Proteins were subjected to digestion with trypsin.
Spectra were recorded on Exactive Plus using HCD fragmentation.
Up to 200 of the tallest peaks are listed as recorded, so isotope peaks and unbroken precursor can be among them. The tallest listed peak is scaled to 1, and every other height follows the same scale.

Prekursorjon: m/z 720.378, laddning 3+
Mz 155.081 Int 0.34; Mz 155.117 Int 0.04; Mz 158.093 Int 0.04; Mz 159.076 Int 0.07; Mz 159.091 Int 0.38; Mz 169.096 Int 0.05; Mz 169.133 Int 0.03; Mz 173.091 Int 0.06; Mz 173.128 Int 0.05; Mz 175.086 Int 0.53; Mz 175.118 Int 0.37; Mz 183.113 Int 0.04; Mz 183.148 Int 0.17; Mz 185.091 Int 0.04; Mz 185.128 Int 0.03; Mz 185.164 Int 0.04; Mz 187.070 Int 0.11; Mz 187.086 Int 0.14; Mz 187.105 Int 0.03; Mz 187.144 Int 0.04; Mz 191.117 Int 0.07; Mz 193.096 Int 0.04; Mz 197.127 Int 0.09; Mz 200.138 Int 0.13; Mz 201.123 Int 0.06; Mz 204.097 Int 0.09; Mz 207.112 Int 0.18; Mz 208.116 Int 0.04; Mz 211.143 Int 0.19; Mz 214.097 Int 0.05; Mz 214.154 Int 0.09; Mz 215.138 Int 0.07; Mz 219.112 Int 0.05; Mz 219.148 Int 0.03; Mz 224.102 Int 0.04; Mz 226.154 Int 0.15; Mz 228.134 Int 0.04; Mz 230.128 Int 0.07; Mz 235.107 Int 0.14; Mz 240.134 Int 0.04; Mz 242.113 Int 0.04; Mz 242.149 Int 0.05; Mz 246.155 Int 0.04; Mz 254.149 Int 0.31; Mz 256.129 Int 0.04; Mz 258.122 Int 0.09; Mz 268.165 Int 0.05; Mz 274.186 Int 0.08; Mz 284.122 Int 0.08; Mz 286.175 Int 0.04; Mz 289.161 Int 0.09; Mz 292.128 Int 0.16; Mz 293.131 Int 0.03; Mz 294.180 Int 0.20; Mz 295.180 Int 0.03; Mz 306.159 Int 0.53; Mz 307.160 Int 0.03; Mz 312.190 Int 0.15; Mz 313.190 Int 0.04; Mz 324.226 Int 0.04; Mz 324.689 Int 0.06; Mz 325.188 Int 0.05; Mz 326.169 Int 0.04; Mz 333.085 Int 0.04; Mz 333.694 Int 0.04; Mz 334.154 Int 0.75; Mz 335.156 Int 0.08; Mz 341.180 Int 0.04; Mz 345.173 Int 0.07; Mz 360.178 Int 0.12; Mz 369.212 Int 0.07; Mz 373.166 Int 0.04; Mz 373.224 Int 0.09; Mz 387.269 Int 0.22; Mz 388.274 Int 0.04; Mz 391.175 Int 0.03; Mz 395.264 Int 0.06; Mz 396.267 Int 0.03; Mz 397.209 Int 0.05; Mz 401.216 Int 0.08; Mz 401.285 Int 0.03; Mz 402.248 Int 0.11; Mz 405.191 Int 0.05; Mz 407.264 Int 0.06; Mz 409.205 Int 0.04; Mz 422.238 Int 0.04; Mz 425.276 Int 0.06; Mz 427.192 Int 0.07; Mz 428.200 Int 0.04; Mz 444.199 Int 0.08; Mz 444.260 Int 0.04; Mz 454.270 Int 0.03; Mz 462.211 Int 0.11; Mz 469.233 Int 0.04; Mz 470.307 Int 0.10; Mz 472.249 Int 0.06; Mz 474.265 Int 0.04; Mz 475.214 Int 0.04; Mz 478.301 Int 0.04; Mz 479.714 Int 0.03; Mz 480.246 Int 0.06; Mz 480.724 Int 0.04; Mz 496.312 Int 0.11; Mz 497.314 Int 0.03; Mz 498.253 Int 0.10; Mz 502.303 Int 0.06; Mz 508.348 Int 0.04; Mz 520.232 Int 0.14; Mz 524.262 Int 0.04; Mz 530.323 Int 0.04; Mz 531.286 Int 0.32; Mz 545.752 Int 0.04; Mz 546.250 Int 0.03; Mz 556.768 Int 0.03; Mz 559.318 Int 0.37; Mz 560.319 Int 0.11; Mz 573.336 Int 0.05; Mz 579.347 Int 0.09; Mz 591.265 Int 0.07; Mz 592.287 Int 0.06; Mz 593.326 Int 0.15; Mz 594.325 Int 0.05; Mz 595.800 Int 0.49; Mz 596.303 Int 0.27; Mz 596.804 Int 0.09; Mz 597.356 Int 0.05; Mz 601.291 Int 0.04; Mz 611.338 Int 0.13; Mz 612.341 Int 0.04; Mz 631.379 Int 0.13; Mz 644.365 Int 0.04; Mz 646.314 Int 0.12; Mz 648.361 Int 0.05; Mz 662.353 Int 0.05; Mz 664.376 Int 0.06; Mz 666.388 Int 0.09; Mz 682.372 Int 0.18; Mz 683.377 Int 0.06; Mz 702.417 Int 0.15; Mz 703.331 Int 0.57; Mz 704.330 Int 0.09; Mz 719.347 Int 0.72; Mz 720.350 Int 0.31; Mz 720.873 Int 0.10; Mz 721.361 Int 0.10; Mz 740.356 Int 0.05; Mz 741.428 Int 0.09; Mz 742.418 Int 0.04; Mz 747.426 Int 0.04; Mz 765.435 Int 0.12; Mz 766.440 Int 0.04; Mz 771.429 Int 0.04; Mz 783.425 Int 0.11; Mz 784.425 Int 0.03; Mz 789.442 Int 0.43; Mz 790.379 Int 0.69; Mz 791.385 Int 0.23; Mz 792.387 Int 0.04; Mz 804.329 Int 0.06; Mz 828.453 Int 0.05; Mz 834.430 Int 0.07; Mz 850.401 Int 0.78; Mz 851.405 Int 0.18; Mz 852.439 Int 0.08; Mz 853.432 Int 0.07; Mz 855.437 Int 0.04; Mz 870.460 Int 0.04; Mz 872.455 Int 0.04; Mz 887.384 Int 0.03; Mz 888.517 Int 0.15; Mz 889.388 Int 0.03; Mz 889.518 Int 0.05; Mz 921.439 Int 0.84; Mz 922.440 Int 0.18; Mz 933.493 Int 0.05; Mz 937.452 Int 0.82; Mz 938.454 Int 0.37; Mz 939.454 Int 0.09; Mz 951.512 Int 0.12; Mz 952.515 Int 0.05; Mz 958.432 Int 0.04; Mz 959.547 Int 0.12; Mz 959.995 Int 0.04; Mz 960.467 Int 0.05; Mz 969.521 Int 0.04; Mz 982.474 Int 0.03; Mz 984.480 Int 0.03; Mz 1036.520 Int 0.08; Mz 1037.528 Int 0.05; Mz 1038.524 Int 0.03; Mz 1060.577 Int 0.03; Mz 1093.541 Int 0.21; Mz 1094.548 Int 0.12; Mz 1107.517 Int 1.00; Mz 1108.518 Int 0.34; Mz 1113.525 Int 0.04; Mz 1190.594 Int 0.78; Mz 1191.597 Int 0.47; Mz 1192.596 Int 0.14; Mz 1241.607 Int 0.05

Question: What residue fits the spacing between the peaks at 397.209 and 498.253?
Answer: The separation is 101.044, consistent with threonine (T) at residue mass 101.048.

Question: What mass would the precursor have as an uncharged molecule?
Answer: Neutral mass: 2158.112 Da; formula: (m/z − 1.00728) × 3.

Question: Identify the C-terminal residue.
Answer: Arginine, R.

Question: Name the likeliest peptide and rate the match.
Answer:
1) ADPLTLATSVPGVFAC(+57.02)GDIVR (confidence 0.99)

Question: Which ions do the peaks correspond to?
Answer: 158.09 y1-NH3; 159.08 a2; 175.12 y1; 187.07 b2; 254.15 int VPG; 256.13 a3; 268.17 int TLA-H2O; 274.19 y2; 284.12 b3; 286.18 int TLA; 294.18 int PLT-H2O; 312.19 int PLT; 326.17 int DPL; 333.09 int C(+57.02)GD; 341.18 int SVPG; 360.18 y6++; 369.21 a4; 387.27 y3; 388.27 y3 iso1; 397.21 b4; 401.22 int PGVF; 425.28 int PLTL; 469.23 y8++; 480.25 b5-H2O; 496.31 int PLTLA; 497.31 int PLTLA iso1; 498.25 b5; 559.32 y5; 560.32 y5 iso1; 593.33 b6-H2O; 594.33 b6-H2O iso1; 595.80 y11++; 596.30 y11++ iso1; 596.80 y11++ iso2; 597.36 int PLTLAT; 611.34 b6; 612.34 b6 iso1; 682.37 b7; 683.38 b7 iso1; 783.43 b8; 784.43 b8 iso1; 790.38 y7; 791.39 y7 iso1; 792.39 y7 iso2; 852.44 b9-H2O; 870.46 b9; 937.45 y8; 938.45 y8 iso1; 939.45 y8 iso2; 951.51 b10-H2O; 952.52 b10-H2O iso1; 969.52 b10; 1036.52 y9; 1037.53 y9 iso1; 1038.52 y9 iso2; 1093.54 y10; 1094.55 y10 iso1; 1190.59 y11; 1191.60 y11 iso1; 1192.60 y11 iso2
Further peaks fit a co-eluting peptide: FWWAFGDEIGGR/2 at m/z 720.84, with 289.16 y3; 334.15 b2; 520.23 b3; 531.29 y5; 591.27 b4; 646.31 y6; 703.33 y7; 850.40 y8; 921.44 y9; 1107.52 y10